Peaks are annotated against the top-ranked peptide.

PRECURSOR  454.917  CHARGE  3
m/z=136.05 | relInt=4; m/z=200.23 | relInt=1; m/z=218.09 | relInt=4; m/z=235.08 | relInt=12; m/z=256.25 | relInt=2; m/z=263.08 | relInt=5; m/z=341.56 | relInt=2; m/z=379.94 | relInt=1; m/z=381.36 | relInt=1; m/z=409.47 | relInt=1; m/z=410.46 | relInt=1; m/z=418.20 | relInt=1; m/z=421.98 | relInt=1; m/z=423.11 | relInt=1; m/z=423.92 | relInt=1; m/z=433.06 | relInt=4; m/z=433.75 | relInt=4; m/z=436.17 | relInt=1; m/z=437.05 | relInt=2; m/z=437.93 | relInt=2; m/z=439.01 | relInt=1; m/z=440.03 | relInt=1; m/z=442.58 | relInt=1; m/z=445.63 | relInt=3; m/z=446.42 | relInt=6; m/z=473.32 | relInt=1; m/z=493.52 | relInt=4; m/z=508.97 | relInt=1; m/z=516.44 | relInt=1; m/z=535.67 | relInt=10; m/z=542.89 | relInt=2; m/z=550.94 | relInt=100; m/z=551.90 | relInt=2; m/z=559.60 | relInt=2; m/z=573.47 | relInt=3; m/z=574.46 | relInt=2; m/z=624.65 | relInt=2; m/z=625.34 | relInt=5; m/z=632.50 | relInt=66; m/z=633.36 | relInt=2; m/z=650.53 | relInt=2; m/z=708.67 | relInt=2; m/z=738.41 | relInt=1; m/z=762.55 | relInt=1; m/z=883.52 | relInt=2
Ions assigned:
m/z 218.09: y2+ +AK
m/z 493.52: y9++
m/z 550.94: y10++ +D
m/z 632.50: y11++ +Y
m/z 263.08: b2+ +VY
m/z 573.47: b10++
m/z 235.08: a2+
m/z 136.05: immonium Y
Candidates:
#1 VYDNIRIAAEAK (prob. 0.99)
Calculated mass: 1361.7303 Da | Explained intensity: 72% | Cleavages seen: 4 of 11 | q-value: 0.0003 | Protein match: Pyrimidine-nucleoside phosphorylase (pdp, P39142) | Position in protein: 411-422 | Neutral mass: 1361.729 Da | Order not shown by the fragments: N4-E10, A11-K12

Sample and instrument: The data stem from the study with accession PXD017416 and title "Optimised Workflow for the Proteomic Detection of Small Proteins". Source species: Bacillus subtilis subsp. subtilis str. 168. Conditions of this sample: strain: 168 trp+; material: cells; extract: Lys-C digest; method: LTQ Orbitrap Elite, CID. The technique used to fragment the peptides was CID. Fragment masses are of low resolution, good to about 0.5 m/z.